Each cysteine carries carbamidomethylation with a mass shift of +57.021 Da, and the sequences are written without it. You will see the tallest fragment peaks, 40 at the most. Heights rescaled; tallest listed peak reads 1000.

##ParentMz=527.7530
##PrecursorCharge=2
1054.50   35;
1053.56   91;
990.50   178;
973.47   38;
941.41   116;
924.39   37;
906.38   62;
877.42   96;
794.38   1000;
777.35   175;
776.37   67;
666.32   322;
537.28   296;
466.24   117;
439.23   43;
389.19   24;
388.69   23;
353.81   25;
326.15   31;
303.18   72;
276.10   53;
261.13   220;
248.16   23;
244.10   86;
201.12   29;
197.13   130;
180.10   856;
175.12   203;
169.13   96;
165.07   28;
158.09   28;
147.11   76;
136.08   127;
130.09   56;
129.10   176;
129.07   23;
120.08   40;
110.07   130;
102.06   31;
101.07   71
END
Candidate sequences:
  LM[Oxidation]QEAYQR: very high
Formula: C44H71N13O15S; Calculated monoisotopic mass: 1053.4913 Da; Error: +0.1 ppm; Explained intensity: 61%; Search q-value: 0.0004
Marked peaks: y1 +R at 175.12 | y2 +Q at 303.18 | y3 +Y at 466.24 | y4 +A at 537.28 | y5 +E at 666.32 | y6 +Q at 794.38 | y7 +M[Oxidation] at 941.41 | b2 +LM[Oxidation] at 261.13 | b3 +Q at 389.19 | y1-17 at 158.09 | y6-18 at 776.37 | y6-17 at 777.35 | y6-18(2+) at 388.69 | y7-64 at 877.42 | y7-17 at 924.39 | b2-64 at 197.13 | precursor at 1054.50 | internal M[Oxidation]Q at 276.10 | imm Q at 101.07 | imm E at 102.06 | imm Y at 136.08

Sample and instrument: Taxon: Nicotiana benthamiana. Sample conditions: material: leaf; extract: streptavidin-enriched biotinylated proteins; treatment: biotin labelling; method: Q Exactive HF, top7; pooled peak list. Proteolysis was carried out with trypsin. Where isotope peaks gave a fragment's charge, it was converted to its singly charged m/z.